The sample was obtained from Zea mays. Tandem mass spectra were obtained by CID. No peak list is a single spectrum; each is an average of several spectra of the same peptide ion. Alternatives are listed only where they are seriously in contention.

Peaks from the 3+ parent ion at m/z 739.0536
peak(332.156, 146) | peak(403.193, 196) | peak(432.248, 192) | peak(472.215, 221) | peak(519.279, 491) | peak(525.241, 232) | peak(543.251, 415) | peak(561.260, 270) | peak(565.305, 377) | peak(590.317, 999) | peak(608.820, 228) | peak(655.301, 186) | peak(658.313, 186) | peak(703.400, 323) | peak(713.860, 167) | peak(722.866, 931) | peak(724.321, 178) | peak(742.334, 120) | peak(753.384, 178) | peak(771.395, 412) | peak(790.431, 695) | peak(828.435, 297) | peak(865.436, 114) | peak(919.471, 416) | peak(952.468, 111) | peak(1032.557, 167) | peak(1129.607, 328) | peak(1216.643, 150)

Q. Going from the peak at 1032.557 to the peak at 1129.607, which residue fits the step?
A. It works out to 97.050, which fits proline (P) (residue mass 97.053).

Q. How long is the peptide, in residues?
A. A total of 22 residues.

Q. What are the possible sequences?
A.
- SIMASAPIPMSPLESLASSAVR - 0.99

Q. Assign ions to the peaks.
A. b3 at 332.156; b4 at 403.193; y4 at 432.248; b5-H2O at 472.215; y5 at 519.279; b6-H2O at 543.251; b6 at 561.260; y11++ at 565.305; y6 at 590.317; y12++ at 608.820; int PMSPLE at 655.301; b7 at 658.313; y7 at 703.400; y14-H2O++ at 713.860; y14++ at 722.866; b8-H2O at 753.384; b8 at 771.395; y8 at 790.431; y9 at 919.471; y10 at 1032.557; y11 at 1129.607; y12 at 1216.643

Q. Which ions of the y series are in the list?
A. y4, y5, y6, y7, y8, y9, y10, y11, y12 and y14.

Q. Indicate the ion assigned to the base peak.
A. The ion at m/z 590.317 is y6, corresponding to the last 6 residues (ASSAVR), charge 1+.